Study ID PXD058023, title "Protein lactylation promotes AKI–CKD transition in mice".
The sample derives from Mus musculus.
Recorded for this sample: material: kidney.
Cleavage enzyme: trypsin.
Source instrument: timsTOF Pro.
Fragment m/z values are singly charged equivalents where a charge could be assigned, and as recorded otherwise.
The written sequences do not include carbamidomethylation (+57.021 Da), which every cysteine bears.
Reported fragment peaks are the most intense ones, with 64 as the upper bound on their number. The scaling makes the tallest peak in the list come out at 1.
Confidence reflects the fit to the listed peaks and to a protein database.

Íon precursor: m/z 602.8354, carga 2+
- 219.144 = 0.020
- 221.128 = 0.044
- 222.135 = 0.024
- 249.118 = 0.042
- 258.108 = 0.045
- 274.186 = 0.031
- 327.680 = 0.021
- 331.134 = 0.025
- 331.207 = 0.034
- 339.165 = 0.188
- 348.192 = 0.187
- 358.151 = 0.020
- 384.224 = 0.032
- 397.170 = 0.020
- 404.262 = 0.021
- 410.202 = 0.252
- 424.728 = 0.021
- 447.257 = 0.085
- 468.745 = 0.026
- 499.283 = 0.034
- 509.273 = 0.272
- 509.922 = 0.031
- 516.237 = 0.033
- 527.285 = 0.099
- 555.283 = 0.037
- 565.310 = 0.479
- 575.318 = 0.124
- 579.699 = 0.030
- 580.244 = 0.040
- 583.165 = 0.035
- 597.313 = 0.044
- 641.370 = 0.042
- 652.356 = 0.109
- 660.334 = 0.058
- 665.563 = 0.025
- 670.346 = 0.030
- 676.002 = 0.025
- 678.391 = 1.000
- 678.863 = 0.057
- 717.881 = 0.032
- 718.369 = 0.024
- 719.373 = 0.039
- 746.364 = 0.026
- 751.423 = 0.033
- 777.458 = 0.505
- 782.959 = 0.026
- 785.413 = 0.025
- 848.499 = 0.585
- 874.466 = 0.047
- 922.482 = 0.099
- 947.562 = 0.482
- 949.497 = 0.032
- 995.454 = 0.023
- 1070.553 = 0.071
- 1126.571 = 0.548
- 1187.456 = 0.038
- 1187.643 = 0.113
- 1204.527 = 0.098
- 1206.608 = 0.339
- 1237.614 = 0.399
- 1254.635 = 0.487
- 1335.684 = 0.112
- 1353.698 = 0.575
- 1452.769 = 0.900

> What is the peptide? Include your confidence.
EQVAVIYAGVR [high, 99%]

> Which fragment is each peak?
274.186 [y2] | 331.207 [y3] | 565.310 [y5] | 678.391 [y6] | 777.458 [y7] | 848.499 [y8] | 947.562 [y9] | 258.108 [b2] | 527.285 [b5] | 874.466 [b8] | 339.165 [b3-H2O] | 410.202 [b4-H2O] | 509.273 [b5-H2O] | 785.413 [b7-H2O] | 499.283 [a5] | 348.192 [int. IYA] | 447.257 [int. AVIY]

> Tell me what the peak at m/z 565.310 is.
m/z 565.310 represents y5, namely the last 5 residues (YAGVR), charge 1+.

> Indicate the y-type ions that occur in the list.
y2, y3, y5, y6, y7, y8 and y9.

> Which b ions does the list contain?
b2, b5 and b8.

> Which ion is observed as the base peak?
The m/z 678.391 peak is y6, meaning the last 6 residues (IYAGVR), charge 1+.